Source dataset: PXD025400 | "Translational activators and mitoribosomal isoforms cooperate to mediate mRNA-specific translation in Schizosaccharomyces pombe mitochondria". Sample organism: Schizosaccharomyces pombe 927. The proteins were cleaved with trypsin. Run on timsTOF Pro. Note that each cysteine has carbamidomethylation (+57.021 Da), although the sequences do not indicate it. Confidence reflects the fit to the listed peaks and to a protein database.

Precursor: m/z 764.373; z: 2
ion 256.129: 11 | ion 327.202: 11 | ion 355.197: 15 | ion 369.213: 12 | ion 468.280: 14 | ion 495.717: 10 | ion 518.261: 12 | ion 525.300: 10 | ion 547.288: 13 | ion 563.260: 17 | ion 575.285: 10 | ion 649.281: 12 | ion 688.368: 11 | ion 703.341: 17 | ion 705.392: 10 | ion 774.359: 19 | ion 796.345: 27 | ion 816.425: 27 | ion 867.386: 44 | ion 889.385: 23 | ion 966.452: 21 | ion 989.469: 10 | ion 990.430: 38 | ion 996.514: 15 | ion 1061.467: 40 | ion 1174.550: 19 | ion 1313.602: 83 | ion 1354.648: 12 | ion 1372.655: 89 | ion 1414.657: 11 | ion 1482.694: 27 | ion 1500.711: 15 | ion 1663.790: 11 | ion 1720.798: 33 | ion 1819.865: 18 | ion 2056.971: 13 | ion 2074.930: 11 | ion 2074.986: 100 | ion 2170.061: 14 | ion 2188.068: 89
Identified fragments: 649.28 y5 | 796.35 y6 +F | 867.39 y7 +A | 966.45 y8 +V | 1313.60 y11 +PSY | 1414.66 y12 +T | 518.26 internal PSYVA
Best match: ITPSYVAFTEDER 99%
Elemental formula: C68H102N16O24 | Theoretical neutral mass: 1526.7253 Da | Explained intensity: 21% | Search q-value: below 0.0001 | Protein match: Endoplasmic reticulum chaperone BiP (bip1, P36604) | Location: 68-80 | Organism: Schizosaccharomyces pombe | Neutral mass: 1526.731 Da | Residues the ladder does not order: P3-Y5, T9-R13